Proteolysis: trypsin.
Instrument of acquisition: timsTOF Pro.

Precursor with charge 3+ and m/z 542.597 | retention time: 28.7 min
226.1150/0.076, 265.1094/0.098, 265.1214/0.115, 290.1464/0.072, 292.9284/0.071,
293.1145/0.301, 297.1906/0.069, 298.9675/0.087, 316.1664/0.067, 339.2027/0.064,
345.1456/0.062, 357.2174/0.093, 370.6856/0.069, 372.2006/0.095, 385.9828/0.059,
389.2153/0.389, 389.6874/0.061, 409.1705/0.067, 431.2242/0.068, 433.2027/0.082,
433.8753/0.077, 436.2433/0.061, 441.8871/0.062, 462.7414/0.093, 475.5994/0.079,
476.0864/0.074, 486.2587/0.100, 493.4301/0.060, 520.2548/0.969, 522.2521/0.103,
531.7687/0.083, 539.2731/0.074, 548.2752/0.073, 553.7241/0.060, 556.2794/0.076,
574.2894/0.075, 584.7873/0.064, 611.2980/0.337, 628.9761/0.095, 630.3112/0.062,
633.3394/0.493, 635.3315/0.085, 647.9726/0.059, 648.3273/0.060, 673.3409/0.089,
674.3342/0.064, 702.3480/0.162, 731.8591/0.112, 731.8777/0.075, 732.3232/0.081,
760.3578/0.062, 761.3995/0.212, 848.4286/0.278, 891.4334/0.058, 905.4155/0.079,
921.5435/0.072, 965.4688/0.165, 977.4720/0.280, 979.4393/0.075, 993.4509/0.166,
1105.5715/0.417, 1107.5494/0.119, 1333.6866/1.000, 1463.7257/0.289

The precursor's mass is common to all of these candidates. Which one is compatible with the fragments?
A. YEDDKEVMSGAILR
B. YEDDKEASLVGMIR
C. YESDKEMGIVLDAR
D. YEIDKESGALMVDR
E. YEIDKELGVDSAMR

Candidate D. b and y ions matched to peaks: 3 for A, 3 for B, 3 for C, 14 for D and 8 for E.

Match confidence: 0.99
Ion assignments:
m/z 290.15: y2
m/z 389.22: y3
m/z 520.25: y4
m/z 633.34: y5
m/z 761.40: y7
m/z 848.43: y8
m/z 977.47: y9
m/z 1105.57: y10
m/z 1333.69: y12
m/z 731.86: y13++
m/z 293.11: b2
m/z 389.69: b6++
m/z 433.20: b7++
m/z 993.45: b9
m/z 372.20: y7-H2O++
m/z 760.36: b6-H2O
m/z 265.12: a2
m/z 486.26: int(EIDK)